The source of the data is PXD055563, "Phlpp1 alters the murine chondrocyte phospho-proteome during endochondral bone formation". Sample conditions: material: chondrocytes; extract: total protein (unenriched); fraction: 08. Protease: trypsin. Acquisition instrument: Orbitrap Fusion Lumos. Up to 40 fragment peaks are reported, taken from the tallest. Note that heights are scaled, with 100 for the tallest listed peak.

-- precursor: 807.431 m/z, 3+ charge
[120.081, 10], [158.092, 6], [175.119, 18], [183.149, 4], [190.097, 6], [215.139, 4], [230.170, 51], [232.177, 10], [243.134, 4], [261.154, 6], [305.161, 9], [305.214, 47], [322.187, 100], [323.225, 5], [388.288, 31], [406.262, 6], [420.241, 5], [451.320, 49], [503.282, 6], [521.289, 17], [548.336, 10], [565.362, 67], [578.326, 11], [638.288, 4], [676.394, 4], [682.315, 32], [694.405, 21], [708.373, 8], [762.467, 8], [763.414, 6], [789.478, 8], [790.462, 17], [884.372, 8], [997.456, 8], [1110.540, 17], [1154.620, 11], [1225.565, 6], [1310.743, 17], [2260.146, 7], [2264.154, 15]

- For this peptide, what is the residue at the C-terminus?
  That is arginine (R).

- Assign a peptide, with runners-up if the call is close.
  #1 [+304.2071]-TDLEK[+304.2071]DIISDTSGDFR (confidence 0.99)

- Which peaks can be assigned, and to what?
  - immonium F, 120.081
- y1-NH3, 158.092
- y1, 175.119
- y2-NH3, 305.161
- whole tag, 305.214
- y2, 322.187
- b1, 406.262
- b2-H2O, 503.282
- b2, 521.289
- y6, 682.315
- b4, 763.414
- internal DLEK[+304.2071], 790.462
- y8, 884.372
- y9, 997.456
- y10, 1110.540
- y11, 1225.565
- b6, 1310.743

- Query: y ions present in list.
  y1, y2, y6, y8, y9, y10 and y11.

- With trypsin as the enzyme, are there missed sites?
  Missed after K5; count 1.